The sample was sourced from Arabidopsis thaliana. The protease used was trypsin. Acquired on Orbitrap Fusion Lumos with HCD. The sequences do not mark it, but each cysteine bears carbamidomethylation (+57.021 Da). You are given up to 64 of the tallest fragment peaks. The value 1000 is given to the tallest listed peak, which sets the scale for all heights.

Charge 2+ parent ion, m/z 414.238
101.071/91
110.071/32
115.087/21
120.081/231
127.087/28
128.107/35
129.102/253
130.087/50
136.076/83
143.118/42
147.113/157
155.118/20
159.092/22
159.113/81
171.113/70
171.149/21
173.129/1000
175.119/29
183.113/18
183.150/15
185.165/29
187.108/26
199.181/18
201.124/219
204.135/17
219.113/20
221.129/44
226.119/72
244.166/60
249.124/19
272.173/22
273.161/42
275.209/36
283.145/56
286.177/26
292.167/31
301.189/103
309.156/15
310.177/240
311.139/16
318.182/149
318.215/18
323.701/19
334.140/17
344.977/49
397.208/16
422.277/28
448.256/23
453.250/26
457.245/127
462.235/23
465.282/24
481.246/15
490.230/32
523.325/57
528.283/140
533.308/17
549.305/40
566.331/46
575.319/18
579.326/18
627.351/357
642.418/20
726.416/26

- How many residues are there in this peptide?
  Residue count: 7.

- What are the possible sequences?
  1) TVVAFYK [0.99]

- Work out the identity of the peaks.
  120.081,immonium F
129.102,y1-H2O
130.087,y1-NH3
136.076,immonium Y
143.118,int(VA-CO)
147.113,y1
171.113,int(VA)
173.129,a2
183.113,b2-H2O
201.124,b2
219.113,int(AF)
283.145,int(FY-CO)
292.167,y2-H2O
310.177,y2
311.139,int(FY)
318.182,int(VAF)
457.245,y3
481.246,int(VAFY)
528.283,y4
627.351,y5
726.416,y6

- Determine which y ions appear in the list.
  y1, y2, y3, y4, y5 and y6.

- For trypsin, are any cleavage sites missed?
  No, none.